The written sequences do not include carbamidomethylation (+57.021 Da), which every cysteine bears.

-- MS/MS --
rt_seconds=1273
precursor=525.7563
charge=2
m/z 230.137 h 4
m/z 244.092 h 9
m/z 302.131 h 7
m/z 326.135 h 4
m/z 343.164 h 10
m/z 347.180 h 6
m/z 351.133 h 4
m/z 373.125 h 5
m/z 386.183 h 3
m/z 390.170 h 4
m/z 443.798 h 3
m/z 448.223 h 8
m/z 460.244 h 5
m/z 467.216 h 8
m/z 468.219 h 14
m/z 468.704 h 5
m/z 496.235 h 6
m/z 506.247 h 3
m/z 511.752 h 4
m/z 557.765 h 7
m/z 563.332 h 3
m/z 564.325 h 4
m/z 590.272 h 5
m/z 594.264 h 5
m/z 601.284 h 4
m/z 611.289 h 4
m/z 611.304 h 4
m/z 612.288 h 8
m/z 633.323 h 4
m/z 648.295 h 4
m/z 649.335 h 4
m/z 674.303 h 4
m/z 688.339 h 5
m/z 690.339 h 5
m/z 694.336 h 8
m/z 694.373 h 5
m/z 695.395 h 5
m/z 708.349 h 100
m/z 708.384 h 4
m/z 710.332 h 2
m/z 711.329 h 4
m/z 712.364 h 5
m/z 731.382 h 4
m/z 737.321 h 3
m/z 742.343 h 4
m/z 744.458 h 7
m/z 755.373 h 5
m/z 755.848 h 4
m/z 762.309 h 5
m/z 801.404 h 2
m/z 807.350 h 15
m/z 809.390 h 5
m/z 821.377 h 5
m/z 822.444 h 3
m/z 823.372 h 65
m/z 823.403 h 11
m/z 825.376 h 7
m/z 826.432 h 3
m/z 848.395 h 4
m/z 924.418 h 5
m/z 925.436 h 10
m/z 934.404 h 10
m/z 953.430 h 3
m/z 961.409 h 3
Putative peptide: VQDPYCIR (prob. 90%)
Modified residues: only the fixed ones
Monoisotopic mass: 1049.4964 Da
Precursor error: +1.6 ppm
Bond coverage: 3 of 7
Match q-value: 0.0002
Protein: Histidine ammonia-lyase (hutH, Q579E8)
Protein positions: 276-283
Precursor neutral mass: 1049.498 Da
Annotation: int(QD) at 244.092, b3-NH3 at 326.135, b3 at 343.164, y7-H2O++ at 467.216, y4-NH3 at 594.264, y4 at 611.304, y5 at 708.349, y6 at 823.372, y7-NH3 at 934.404

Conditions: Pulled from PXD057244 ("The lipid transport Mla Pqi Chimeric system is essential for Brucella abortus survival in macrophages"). Organism of origin: Brucella abortus. Sample details: material: cell lysate; extract: Strep-tag affinity pull-down of MpcA (MagStrep XT beads). The proteins were cleaved with trypsin. Tandem mass spectra were obtained on timsTOF Pro.